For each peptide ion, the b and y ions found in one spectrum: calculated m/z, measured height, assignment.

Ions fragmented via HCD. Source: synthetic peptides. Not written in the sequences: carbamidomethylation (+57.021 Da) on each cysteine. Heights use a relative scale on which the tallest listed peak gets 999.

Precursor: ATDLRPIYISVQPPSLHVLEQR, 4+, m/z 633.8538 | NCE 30
<peaks>
173.092 [38] "b2"
175.119 [32] "y1"
303.178 [51] "y2"
384.224 [8] "b7 2+"
392.556 [39] "y10 3+"
432.220 [23] "y3"
447.761 [7] "y7 2+"
465.756 [45] "b8 2+"
491.277 [24] "y8 2+"
522.298 [35] "b9 2+"
539.804 [151] "y9 2+"
545.304 [56] "y4"
557.304 [65] "b5"
565.814 [38] "b10 2+"
588.330 [999] "y10 2+"
652.359 [11] "y11 2+"
745.410 [64] "y13 2+"
767.441 [102] "b7"
781.432 [63] "y6"
787.441 [22] "y20 3+"
930.504 [224] "b8"
981.548 [31] "y8"
1043.588 [69] "b9"
1078.600 [70] "y9"
1130.620 [55] "b10"
1175.653 [117] "y10"
1229.689 [28] "b11"
</peaks>

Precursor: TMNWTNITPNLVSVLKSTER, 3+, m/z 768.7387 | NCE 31
<peaks>
175.119 [119] "y1"
233.095 [542] "b2"
347.138 [616] "b3"
405.209 [29] "y3"
460.264 [82] "y8 2+"
492.241 [245] "y4"
509.798 [37] "y9 2+"
533.218 [143] "b4"
566.340 [31] "y10 2+"
620.336 [222] "y5"
623.362 [44] "y11 2+"
671.888 [999] "y12 2+"
722.412 [931] "y13 2+"
733.420 [196] "y6"
778.954 [229] "y14 2+"
832.489 [91] "y7"
835.975 [333] "y15 2+"
861.392 [41] "b7"
886.499 [519] "y16 2+"
919.521 [476] "y8"
979.539 [82] "y17 2+"
1018.589 [237] "y9"
1036.560 [77] "y18 2+"
1131.673 [47] "y10"
1245.716 [49] "y11"
1342.769 [514] "y12"
1443.817 [149] "y13"
</peaks>

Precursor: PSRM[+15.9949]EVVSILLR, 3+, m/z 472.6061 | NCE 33
<peaks>
175.119 [168] "y1"
185.092 [9] "b2"
244.618 [31] "b4 2+"
288.203 [101] "y2"
301.205 [6] "y5 2+"
309.139 [421] "b5 2+"
341.193 [8] "b3"
358.673 [330] "b6 2+"
401.287 [337] "y3"
408.208 [46] "b7 2+"
451.724 [44] "b8 2+"
488.229 [9] "b4"
514.371 [202] "y4"
601.403 [999] "y5"
616.363 [10] "y10 2+"
617.271 [252] "b5"
659.879 [143] "y11 2+"
700.472 [392] "y6"
716.340 [278] "b6"
799.540 [31] "y7"
815.408 [41] "b7"
902.440 [33] "b8"
1015.524 [10] "b9"
</peaks>

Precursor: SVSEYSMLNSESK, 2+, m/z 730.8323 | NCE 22
<peaks>
187.108 [497] "b2"
234.145 [86] "y2"
274.140 [65] "b3"
403.182 [101] "b4"
450.219 [92] "y4"
564.262 [314] "y5"
566.246 [79] "b5"
637.782 [440] "y11 2+"
677.346 [334] "y6"
808.387 [310] "y7"
895.419 [902] "y8"
1058.482 [799] "y9"
1187.525 [195] "y10"
1274.557 [999] "y11"
</peaks>

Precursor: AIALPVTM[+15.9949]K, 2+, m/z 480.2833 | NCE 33
<peaks>
147.113 [33] "y1"
185.128 [981] "b2"
256.166 [914] "b3"
294.148 [144] "y2"
296.162 [281] "y5 2+"
352.704 [17] "y6 2+"
369.250 [17] "b4"
395.196 [413] "y3"
466.302 [2] "b5"
494.264 [59] "y4"
591.317 [999] "y5"
704.401 [113] "y6"
775.438 [239] "y7"
888.522 [2] "y8"
</peaks>

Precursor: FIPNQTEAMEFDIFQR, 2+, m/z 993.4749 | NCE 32
<peaks>
175.119 [284] "y1"
261.160 [109] "b2"
303.178 [159] "y2"
450.246 [524] "y3"
543.258 [25] "y8 2+"
563.330 [631] "y4"
678.357 [295] "y5"
825.425 [613] "y6"
863.399 [748] "y14 2+"
919.941 [35] "y15 2+"
954.468 [759] "y7"
1085.508 [783] "y8"
1156.546 [999] "y9"
1285.588 [654] "y10"
1386.636 [826] "y11"
1514.694 [285] "y12"
1628.737 [145] "y13"
1725.790 [296] "y14"
</peaks>